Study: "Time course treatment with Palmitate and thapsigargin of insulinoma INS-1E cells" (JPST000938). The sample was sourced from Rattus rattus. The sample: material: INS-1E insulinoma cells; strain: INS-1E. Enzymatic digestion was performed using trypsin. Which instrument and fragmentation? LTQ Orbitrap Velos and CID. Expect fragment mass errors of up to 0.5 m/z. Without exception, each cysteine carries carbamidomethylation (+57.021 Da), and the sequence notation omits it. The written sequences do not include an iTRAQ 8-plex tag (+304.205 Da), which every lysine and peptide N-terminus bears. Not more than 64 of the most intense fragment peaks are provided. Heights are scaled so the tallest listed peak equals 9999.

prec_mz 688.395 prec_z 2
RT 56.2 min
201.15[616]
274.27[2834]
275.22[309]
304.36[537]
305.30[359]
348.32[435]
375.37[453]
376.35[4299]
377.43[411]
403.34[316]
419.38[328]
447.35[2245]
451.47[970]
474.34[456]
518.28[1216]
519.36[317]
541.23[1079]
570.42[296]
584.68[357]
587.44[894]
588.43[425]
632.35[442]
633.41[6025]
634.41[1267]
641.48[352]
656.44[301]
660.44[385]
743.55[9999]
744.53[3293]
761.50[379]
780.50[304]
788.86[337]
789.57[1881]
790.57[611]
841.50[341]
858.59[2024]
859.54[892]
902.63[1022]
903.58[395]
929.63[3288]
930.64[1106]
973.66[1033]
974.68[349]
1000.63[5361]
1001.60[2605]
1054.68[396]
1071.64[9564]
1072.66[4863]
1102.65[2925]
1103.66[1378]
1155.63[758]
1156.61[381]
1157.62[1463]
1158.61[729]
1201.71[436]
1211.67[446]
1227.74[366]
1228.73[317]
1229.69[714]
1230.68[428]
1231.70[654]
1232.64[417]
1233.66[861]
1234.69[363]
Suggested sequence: AAADGVLAEVR
Confidence in the match: 99%
Not ruled out: none close
Mods: only the fixed ones; Chemical formula: C52[13C]7H102N17[15N]O19; Theoretical neutral mass: 1374.7774 Da; Share of listed intensity explained: 67%; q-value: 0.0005; Precursor neutral mass: 1374.775 Da; Order not shown by the fragments: G5-V6
Assigned peaks:
201.15[616] = ?
274.27[2834] = y2
275.22[309] = ?
304.36[537] = ?
305.30[359] = ?
348.32[435] = a1
375.37[453] = ?
376.35[4299] = b1
377.43[411] = b1 13C
403.34[316] = y3
419.38[328] = a2
447.35[2245] = b2
451.47[970] = ?
474.34[456] = y4
518.28[1216] = b3
519.36[317] = b3 13C
541.23[1079] = ?
570.42[296] = y5-NH3
584.68[357] = ?
587.44[894] = y5
588.43[425] = y5 13C
632.35[442] = ?
633.41[6025] = b4
634.41[1267] = b4 13C
641.48[352] = ?
656.44[301] = ?
660.44[385] = ?
743.55[9999] = y7
744.53[3293] = y7 13C
761.50[379] = a6
780.50[304] = ?
788.86[337] = ?
789.57[1881] = b6
790.57[611] = b6 13C
841.50[341] = y8-NH3
858.59[2024] = y8
859.54[892] = y8 13C
902.63[1022] = b7
903.58[395] = b7 13C
929.63[3288] = y9
930.64[1106] = y9 13C
973.66[1033] = b8
974.68[349] = b8 13C
1000.63[5361] = y10
1001.60[2605] = y10 13C
1054.68[396] = ?
1071.64[9564] = ?
1072.66[4863] = ?
1102.65[2925] = b9
1103.66[1378] = b9 13C
1155.63[758] = ?
1156.61[381] = ?
1157.62[1463] = ?
1158.61[729] = ?
1201.71[436] = b10
1211.67[446] = ?
1227.74[366] = ?
1228.73[317] = ?
1229.69[714] = ?
1230.68[428] = ?
1231.70[654] = ?
1232.64[417] = ?
1233.66[861] = ?
1234.69[363] = ?